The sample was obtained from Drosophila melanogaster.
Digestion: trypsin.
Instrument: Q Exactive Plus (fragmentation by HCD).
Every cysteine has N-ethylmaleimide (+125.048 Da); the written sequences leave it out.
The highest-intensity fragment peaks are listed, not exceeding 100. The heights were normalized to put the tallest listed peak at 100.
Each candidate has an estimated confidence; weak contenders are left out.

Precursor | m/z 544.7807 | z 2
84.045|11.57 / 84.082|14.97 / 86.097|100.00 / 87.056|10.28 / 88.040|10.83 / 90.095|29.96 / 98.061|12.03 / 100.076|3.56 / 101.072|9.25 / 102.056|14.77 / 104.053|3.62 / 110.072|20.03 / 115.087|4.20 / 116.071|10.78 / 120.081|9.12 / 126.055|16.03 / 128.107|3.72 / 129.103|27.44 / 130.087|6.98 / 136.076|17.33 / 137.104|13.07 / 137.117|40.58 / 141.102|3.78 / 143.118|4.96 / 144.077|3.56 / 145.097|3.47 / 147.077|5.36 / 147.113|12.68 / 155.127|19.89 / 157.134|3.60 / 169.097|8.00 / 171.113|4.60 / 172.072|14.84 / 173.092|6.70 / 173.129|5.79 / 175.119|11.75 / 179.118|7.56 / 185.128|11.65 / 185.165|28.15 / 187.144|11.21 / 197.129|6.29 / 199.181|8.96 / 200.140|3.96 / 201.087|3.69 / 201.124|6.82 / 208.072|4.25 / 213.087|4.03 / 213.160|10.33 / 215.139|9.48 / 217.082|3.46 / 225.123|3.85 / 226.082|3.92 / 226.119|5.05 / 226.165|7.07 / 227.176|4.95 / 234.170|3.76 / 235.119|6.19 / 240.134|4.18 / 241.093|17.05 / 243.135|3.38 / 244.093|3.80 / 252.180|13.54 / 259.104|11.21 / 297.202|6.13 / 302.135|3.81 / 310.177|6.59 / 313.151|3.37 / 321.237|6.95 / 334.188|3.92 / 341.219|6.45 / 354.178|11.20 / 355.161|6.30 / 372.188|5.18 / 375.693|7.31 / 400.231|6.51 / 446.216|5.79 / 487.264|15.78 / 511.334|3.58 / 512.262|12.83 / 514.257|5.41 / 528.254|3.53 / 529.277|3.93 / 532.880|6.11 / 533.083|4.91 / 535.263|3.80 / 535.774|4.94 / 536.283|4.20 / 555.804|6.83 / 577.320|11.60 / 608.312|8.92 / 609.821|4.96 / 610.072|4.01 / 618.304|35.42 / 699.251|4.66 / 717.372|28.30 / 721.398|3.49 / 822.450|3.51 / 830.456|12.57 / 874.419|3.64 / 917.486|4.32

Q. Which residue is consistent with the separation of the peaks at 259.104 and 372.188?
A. The residue matching the gap of 113.084 is leucine or isoleucine (L/I), residue mass 113.084.

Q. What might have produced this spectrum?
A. NGSLVMSPQR [confident]

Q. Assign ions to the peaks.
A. 86.10 Imm-L/I; 618.30 y5; 717.37 y6; 241.09 b3-H2O; 487.26 y4; 172.07 b2; 830.46 y7; 175.12 y1; 84.05 Imm-Q-NH3; 259.10 b3; 354.18 b4-H2O; 87.06 a1; 101.07 Imm-Q; 400.23 y3; 355.16 b4-NH3; 372.19 b4; 535.77 precursor-H2O 2+; 917.49 y8; 104.05 Imm-M; 144.08 a2; 313.15 int(SPQ)

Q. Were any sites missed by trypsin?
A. Missed cleavages: none.

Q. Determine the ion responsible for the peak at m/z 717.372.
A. m/z 717.372 is y6: the last 6 residues (VMSPQR), charge 1+.

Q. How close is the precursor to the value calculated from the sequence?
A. With a calculated m/z of 544.7795, the error comes to +2.2 ppm.

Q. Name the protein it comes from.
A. UTP--glucose-1-phosphate uridylyltransferase (Ugp, Q9VSW1), residues 424 to 433 (not unique: other genes encoding it, 1).